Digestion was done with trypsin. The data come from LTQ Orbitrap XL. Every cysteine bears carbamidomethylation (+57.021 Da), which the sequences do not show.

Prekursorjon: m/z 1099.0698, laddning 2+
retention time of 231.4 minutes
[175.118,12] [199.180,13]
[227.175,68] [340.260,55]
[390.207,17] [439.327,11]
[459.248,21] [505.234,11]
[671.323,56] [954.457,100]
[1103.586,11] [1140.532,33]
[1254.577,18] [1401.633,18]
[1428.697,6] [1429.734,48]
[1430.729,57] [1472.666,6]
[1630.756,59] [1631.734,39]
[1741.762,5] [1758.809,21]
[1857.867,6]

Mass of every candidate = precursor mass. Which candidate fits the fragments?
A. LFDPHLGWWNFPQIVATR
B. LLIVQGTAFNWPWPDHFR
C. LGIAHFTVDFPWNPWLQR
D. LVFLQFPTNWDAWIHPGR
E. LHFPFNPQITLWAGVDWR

Option: B; peptide: LLIVQGTAFNWPWPDHFR.

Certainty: 99%
Explained peaks: {"y1": 175.118, "a2": 199.180, "b2": 227.175, "b3": 340.260, "b4": 439.327, "y3": 459.248, "y5": 671.323, "y7": 954.457, "y8": 1140.532, "y9": 1254.577, "y10": 1401.633, "y11": 1472.666, "y13": 1630.756, "y14-NH3": 1741.762, "y14": 1758.809, "y15": 1857.867}